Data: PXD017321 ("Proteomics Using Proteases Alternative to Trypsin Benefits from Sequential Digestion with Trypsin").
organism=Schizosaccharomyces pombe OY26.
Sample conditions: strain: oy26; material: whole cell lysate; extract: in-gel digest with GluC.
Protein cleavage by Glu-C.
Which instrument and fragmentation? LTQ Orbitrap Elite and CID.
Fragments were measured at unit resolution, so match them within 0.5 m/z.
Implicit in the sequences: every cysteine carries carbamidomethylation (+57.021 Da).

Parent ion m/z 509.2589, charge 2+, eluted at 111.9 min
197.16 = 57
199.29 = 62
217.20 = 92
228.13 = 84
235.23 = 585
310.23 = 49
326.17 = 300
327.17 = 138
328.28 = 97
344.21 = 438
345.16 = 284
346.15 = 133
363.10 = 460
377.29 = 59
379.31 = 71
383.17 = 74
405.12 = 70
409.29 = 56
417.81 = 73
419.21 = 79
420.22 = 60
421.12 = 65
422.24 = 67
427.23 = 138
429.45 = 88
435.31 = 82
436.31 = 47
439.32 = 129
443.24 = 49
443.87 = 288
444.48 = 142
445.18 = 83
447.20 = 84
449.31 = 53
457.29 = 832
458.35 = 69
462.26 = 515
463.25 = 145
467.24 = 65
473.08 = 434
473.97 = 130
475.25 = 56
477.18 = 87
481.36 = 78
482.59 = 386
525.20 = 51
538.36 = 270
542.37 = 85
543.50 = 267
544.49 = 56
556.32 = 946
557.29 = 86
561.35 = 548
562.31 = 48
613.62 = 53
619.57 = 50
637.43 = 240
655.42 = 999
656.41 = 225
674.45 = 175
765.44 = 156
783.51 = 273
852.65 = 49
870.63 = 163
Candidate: (ac)-ATELVVQSE
Reliability: firm
Modifications: acetylation on the N-terminus
Error: +0.6 ppm
Share of listed intensity explained: 62%
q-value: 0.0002
Protein match: Small ribosomal subunit protein uS17A (rps1101, P0CT73)
Taxon: Schizosaccharomyces pombe
Residues whose order the peaks leave open: A1-E3
Fragment assignments: 197.16 b2-H2O; 217.20 y2-H2O; 235.23 y2; 326.17 b3-H2O; 344.21 b3; 363.10 y3; 439.32 b4-H2O; 457.29 b4; 458.35 b4+i; 462.26 y4; 463.25 y4+i; 538.36 b5-H2O; 556.32 b5; 557.29 b5+i; 561.35 y5; 562.31 y5+i; 637.43 b6-H2O; 655.42 b6; 674.45 y6; 765.44 b7-H2O; 783.51 b7; 852.65 b8-H2O; 870.63 b8